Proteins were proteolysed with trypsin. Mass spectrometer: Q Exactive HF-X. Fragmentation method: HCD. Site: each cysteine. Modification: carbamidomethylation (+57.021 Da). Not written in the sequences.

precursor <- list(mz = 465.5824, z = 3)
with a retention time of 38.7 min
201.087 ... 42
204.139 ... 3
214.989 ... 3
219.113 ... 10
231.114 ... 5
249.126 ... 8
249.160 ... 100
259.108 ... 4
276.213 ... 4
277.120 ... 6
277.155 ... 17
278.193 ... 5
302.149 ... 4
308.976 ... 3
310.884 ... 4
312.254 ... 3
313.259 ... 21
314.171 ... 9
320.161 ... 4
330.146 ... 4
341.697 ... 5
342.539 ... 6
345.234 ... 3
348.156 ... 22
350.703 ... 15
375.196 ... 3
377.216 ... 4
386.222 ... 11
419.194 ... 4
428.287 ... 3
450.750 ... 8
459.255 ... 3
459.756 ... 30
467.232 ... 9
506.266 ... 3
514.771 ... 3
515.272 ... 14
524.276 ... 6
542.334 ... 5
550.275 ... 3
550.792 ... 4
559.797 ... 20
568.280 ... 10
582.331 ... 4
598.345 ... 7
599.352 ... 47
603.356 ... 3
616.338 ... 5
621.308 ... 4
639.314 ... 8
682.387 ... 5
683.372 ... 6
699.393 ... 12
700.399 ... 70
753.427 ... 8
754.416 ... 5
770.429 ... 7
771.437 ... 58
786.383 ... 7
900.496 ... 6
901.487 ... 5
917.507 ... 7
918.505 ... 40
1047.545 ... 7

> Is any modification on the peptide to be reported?
Yes, the peptide carries a heavy SILAC label on R11 and a SILAC label on K12.

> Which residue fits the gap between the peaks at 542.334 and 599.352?
A gap of 57.018 fits glycine (G), residue mass 57.021.

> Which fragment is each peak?
313.259 [y2 +R(+6.02)K(+4.03)] | 428.287 [y3 +D] | 542.334 [y4 +N] | 599.352 [y5 +G] | 700.399 [y6 +T] | 350.703 [y6^2] | 771.437 [y7 +A] | 386.222 [y7^2] | 918.505 [y8 +F] | 459.756 [y8^2] | 1047.545 [y9 +E] | 524.276 [y9^2] | 559.797 [y10^2 +A] | 616.338 [y11^2 +L] | 277.155 [b2 +YL] | 682.387 [y6-18] | 683.372 [y6-17] | 341.697 [y6-18^2] | 753.427 [y7-18] | 754.416 [y7-17] | 377.216 [y7-18^2] | 900.496 [y8-18] | 901.487 [y8-17] | 450.750 [y8-18^2] | 515.272 [y9-18^2] | 550.792 [y10-18^2] | 249.160 [a2] | 201.087 [internal-AE] | 219.113 [internal-FA] | 249.126 [internal-EF-28] | 259.108 [internal-EF-18] | 277.120 [internal-EF] | 302.149 [internal-FAT-18] | 314.171 [internal-LAE] | 320.161 [internal-FAT] | 330.146 [internal-AEF-18] | 348.156 [internal-AEF] | 419.194 [internal-AEFA]

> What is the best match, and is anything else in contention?
YLAEFATGNDR(+6.02)K(+4.03)
Estimated confidence: 0.99

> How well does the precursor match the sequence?
Calc. m/z 465.5818, error +1.3 ppm.

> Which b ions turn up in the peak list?
b2.

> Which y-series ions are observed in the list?
y2, y3, y4, y5, y6, y7, y8, y9, y10 and y11.

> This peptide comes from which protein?
14-3-3 protein epsilon (YWHAE, P62258), residues 131 to 142.